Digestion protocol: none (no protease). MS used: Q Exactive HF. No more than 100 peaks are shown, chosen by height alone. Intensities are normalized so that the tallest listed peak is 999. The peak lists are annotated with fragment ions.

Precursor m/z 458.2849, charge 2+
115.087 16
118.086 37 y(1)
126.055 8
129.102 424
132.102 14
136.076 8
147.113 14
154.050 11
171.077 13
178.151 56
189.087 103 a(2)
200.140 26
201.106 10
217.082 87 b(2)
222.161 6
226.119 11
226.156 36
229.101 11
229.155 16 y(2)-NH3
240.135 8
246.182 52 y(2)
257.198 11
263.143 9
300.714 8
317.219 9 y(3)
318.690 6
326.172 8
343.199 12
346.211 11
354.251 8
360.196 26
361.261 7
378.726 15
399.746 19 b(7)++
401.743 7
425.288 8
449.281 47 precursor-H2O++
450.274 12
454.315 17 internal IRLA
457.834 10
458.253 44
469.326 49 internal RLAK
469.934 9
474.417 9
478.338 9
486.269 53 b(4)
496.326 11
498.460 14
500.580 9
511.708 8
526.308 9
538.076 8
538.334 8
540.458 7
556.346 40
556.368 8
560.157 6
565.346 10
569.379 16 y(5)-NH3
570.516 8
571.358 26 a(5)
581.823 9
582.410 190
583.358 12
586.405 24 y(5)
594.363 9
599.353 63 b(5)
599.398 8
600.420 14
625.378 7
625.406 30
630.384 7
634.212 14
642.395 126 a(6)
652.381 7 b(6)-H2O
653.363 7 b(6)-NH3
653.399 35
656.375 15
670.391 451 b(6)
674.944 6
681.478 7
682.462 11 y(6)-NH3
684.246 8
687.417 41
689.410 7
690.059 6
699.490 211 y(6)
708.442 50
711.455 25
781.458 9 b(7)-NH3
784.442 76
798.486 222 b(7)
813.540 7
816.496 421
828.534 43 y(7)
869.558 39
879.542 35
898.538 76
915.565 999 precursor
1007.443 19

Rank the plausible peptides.
* SEIRLAKV (confidence 99%)

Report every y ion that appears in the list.
y1, y2, y3, y5, y6 and y7.

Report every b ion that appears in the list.
b2, b4, b5, b6 and b7.